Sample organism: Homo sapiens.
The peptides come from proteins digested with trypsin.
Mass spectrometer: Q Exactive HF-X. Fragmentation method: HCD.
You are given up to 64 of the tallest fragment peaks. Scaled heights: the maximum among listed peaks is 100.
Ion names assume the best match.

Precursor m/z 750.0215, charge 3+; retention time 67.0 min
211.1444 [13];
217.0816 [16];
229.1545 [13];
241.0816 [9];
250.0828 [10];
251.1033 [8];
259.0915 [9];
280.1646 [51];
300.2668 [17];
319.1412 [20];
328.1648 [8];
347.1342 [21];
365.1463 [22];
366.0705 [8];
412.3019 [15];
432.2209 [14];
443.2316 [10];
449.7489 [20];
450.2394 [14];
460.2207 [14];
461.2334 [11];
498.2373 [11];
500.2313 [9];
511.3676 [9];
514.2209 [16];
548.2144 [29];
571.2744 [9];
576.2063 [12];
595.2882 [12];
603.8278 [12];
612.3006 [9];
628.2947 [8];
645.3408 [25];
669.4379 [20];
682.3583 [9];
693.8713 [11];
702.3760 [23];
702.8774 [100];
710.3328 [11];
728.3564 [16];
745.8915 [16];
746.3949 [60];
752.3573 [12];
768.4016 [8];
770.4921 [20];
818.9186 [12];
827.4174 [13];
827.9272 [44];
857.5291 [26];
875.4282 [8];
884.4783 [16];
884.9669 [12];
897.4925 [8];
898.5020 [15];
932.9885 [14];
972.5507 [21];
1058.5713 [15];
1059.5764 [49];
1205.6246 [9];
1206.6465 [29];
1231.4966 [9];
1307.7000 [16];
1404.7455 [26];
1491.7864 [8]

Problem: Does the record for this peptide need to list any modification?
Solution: Yes: phosphorylation on S3, a SILAC label on K18 and a SILAC label on K20.

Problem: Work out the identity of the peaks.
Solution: {"412.3019": "y3 +K(+4.03)EK(+4.03)", "511.3676": "y4 +V", "669.4379": "y6 +SA", "770.4921": "y7 +T", "857.5291": "y8 +S", "972.5507": "y9 +D", "1059.5764": "y10 +S", "1206.6465": "y11 +F", "603.8278": "y11++", "1307.7000": "y12 +T", "1404.7455": "y13 +P", "702.8774": "y13++", "1491.7864": "y14 +S", "746.3949": "y14++", "827.9272": "y15++ +Y", "884.4783": "y16++ +L", "932.9885": "y17++ +P", "217.0816": "b2 +ES", "645.3408": "y12-H2O++", "693.8713": "y13-H2O++", "818.9186": "y15-H2O++", "366.0705": "b3-H2O", "576.2063": "b5-H2O", "211.1444": "PL internal", "251.1033": "YS internal"}

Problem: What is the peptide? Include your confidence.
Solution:
1) ESS(+79.97)PLYSPTFSDSTSAVK(+4.03)EK(+4.03) (good, 90%)
2) ES(+79.97)SPLYSPTFSDSTSAVK(+4.03)EK(+4.03) (speculative, 5%)
The fragments leave the site open.

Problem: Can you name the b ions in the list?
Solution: b2.